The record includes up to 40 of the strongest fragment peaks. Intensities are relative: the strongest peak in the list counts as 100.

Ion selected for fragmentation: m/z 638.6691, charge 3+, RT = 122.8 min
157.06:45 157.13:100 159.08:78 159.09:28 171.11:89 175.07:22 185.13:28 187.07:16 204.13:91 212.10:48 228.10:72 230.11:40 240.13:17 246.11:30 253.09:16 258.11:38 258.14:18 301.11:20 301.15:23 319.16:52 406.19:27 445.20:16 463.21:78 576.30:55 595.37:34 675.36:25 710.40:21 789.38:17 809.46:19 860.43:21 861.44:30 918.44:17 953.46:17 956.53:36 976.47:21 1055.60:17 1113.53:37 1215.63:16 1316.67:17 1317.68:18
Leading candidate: AIGDQLTC[Carbamidomethyl]VFVDHGLLR
Certainty: secure
Not ruled out: none in contention
Modifications: carbamidomethylation on C8; Chemical formula: C84H136N24O25S; Mass error: +1.3 ppm; Backbone bonds with an ion: 8 of 16; From protein: GMP synthase [glutamine-hydrolyzing] (guaA, Q1LND0); Residues: 245-261; Neutral mass: 1912.985 Da; Order taken from the database: A1-I2, G3-L6, H13-R17
Fragment ions:
157.13,a(2)
185.13,b(2)
301.11,int. GDQ
595.37,y(5)
710.40,y(6)
809.46,y(7)
861.44,b(16)-H2O++
956.53,y(8)
1055.60,y(9)
1215.63,y(10)
1316.67,y(11)
1317.68,y(11) isotope

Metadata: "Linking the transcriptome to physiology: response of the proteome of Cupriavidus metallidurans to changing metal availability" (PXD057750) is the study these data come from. The biological source of the sample is Cupriavidus metallidurans CH34. Conditions of this sample: medium: Tris-buffered mineral salt medium with sodium gluconate. Digestion enzyme: trypsin. Instrument used: Orbitrap Exploris 480. Fragmentation used: HCD.